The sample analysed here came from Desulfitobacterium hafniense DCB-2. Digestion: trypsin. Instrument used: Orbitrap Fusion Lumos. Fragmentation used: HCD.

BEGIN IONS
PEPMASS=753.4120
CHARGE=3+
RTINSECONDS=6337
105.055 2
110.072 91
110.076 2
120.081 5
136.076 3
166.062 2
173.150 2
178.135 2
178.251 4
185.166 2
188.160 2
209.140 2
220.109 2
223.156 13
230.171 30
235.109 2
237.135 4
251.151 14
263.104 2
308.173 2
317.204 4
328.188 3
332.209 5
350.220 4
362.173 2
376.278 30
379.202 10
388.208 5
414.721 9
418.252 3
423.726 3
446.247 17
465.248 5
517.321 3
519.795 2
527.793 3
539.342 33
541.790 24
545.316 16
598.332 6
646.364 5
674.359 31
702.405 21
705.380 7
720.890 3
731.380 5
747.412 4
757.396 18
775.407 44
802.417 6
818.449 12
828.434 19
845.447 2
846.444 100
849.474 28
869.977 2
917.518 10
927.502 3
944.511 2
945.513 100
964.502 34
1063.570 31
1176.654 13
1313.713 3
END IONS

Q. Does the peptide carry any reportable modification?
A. Yes, modified as follows: a TMT 6/10/11-plex tag on the N-terminus and a TMT 6/10/11-plex tag on K15.

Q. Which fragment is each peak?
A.
y1 +K[TMT6plex] 376.278
y2 +Y 539.342
y3 +Y 702.405
y4 +F 849.474
y5 +D 964.502
y6 +V 1063.570
y7 +L 1176.654
y8 +H 1313.713
b1 +[TMT6plex]-S 317.204
b2 +E 446.247
b3 +V 545.316
b4 +E 674.359
b5 +T 775.407
b6 +A 846.444
b7 +V 945.513
b8^2 +H 541.790
b9^2 +L 598.332
b11^2 +VD 705.380
b5-H2O 757.396
b6-H2O 828.434
b7-H2O 927.502
a2 418.252
a3 517.321
a4 646.364
a6 818.449
a7 917.518
parent-H2O^3 747.412
internal-VH-CO 209.140
internal-HL-CO 223.156
internal-DF-CO 235.109
internal-VH 237.135
internal-HL 251.151
internal-DF 263.104
internal-AVH 308.173
internal-LVD 328.188
internal-VHL 350.220
internal-VDF 362.173
internal-HLVD 465.248
immonium H 110.072
immonium F 120.081
immonium Y 136.076
tag ion 230.171

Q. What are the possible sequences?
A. [TMT6plex]-SEVETAVHLVDFYYK[TMT6plex]
Confidence in the match: 99%

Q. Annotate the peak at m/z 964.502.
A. mz=964.502; ion=y5; description=the last 5 residues (DFYYK), charge 1+